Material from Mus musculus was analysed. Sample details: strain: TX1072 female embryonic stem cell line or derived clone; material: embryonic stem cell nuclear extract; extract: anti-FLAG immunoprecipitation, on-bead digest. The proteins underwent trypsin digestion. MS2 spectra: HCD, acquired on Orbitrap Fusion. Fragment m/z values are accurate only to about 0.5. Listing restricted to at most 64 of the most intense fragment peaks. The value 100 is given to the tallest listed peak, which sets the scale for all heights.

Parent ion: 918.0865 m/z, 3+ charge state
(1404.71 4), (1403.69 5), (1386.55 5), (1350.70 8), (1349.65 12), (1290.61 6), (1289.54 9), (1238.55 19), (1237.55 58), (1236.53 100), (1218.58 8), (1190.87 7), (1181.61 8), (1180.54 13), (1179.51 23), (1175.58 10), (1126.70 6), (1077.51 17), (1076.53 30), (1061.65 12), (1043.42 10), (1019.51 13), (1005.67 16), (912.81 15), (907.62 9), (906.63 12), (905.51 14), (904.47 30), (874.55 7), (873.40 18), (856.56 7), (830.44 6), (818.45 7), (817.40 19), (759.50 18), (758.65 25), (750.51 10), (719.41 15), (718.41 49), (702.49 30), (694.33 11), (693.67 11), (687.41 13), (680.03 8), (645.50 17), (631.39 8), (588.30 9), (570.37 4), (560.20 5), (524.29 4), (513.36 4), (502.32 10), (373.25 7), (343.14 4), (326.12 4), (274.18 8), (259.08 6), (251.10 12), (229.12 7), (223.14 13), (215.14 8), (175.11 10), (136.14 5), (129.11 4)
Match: SYVTHVADSTNNNLGCGDSVSEEVVR (very strong)
Molecular formula: C112H178N34O45S; Matched intensity: 73%; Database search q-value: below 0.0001; From protein: Probable helicase senataxin (Setx, A2AKX3); Taxon: Mus musculus; Neutral mass: 2751.238 Da
Fragment assignments:
- imm. Y, 136.14
- y1, 175.11
- a2, 223.14
- b2, 251.10
- y2, 274.18
- y3, 373.25
- y4, 502.32
- b5-H2O, 570.37
- b5, 588.30
- y5, 631.39
- b12++, 645.50
- b6, 687.41
- b13++, 702.49
- y6, 718.41
- y6 isotope, 719.41
- y7, 817.40
- y7 isotope, 818.45
- b8, 873.40
- b8 isotope, 874.55
- y8, 904.47
- y8 isotope, 905.51
- y9, 1019.51
- b10-H2O, 1043.42
- b21++, 1061.65
- y10, 1076.53
- y10 isotope, 1077.51
- b11, 1175.58
- y11, 1179.51
- y11 isotope, 1180.54
- y12-H2O, 1218.58
- y12, 1236.53
- y12 isotope, 1237.55
- b12 or b25++, 1289.54
- y13, 1349.65
- y13 isotope, 1350.70
- b13-NH3, 1386.55
- b13, 1403.69
- b13 isotope, 1404.71